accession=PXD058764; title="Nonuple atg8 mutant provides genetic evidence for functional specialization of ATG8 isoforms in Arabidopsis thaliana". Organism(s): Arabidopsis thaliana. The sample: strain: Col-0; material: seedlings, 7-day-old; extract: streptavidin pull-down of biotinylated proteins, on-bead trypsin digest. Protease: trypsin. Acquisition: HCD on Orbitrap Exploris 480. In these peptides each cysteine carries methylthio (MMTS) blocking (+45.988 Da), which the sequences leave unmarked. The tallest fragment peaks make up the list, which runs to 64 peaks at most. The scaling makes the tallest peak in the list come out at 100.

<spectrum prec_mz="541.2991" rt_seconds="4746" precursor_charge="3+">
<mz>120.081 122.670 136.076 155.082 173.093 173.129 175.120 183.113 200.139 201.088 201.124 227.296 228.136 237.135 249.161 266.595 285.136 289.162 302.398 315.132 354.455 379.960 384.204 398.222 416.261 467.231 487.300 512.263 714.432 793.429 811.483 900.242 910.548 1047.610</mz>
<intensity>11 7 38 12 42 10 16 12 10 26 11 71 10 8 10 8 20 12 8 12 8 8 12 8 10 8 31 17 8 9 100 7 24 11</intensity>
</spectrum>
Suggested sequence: AENIFHVPNIAIQR
Probability: 0.99
Modifications: none
Precursor error: +1.1 ppm
Explained intensity: 61%
Cleavages seen: 9 of 13
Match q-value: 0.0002
Observed mass: 1620.875 Da
Order not fixed by the main ion series: A1-E2, I4-F5, N9-I10, I12-Q13
Peak annotations:
175.120 → y1 +R
416.261 → y3 +IQ
487.300 → y4 +A
714.432 → y6 +NI
811.483 → y7 +P
910.548 → y8 +V
1047.610 → y9 +H
201.088 → b2 +AE
315.132 → b3 +N
173.093 → a2
200.139 → int. NI-CO
228.136 → int. NI
237.135 → int. HV
285.136 → int. FH
384.204 → int. FHV
398.222 → int. IFH
512.263 → int. NIFH
120.081 → immonium F